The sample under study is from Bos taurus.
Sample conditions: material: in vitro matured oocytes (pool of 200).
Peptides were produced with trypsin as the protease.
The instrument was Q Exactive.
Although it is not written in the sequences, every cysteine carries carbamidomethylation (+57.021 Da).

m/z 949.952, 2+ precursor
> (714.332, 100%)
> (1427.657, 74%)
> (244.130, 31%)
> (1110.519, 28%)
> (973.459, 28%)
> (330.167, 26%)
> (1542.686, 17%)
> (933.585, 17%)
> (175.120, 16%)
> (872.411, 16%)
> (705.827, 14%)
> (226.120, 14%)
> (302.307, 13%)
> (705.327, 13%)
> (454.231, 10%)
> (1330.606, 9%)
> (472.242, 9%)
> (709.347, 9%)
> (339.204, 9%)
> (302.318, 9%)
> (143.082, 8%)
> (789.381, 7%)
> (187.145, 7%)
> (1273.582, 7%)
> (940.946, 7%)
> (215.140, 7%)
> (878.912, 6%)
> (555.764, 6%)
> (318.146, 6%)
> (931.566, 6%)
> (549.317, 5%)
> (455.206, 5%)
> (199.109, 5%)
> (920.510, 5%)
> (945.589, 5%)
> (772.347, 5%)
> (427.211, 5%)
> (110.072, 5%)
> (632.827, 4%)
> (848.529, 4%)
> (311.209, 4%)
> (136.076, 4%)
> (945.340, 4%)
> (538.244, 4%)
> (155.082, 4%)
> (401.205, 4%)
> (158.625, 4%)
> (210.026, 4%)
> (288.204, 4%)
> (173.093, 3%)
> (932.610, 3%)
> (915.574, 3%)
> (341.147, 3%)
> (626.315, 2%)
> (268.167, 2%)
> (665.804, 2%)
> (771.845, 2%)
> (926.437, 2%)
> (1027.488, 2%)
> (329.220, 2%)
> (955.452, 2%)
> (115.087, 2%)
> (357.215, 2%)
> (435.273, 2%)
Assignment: AATLDPGYHTYCNFLR
Estimated confidence: 99%
Close rivals: nothing close
Modified residues: only the fixed ones | Elemental formula: C85H123N23O25S | Share of listed intensity explained: 83% | Bond coverage: 14 of 15
Fragment assignments: 175.120 [y1 +R]; 288.204 [y2 +L]; 435.273 [y3 +F]; 549.317 [y4 +N]; 709.347 [y5 +C]; 872.411 [y6 +Y]; 973.459 [y7 +T]; 1110.519 [y8 +H]; 555.764 [y8^2+]; 1273.582 [y9 +Y]; 1330.606 [y10 +G]; 665.804 [y10^2+]; 1427.657 [y11 +P]; 714.332 [y11^2+]; 1542.686 [y12 +D]; 771.845 [y12^2+]; 878.912 [y14^2+ +TL]; 143.082 [b2 +AA]; 244.130 [b3 +T]; 357.215 [b4 +L]; 472.242 [b5 +D]; 626.315 [b7 +PG]; 789.381 [b8 +Y]; 926.437 [b9 +H]; 1027.488 [b10 +T]; 955.452 [y7-18]; 705.327 [y11-18^2+]; 226.120 [b3-18]; 339.204 [b4-18]; 454.231 [b5-18]; 115.087 [a2]; 329.220 [a4]; 940.946 [parent-18^2+]; 155.082 [internal PG]; 173.093 [internal AT]; 187.145 [internal TL-28]; 215.140 [internal TL]; 318.146 [internal PGY]; 330.167 [internal TLD]; 401.205 [internal ATLD]; 455.206 [internal PGYH]; 110.072 [H immonium]; 136.076 [Y immonium]; 705.827 [y11-18^2+ isotope]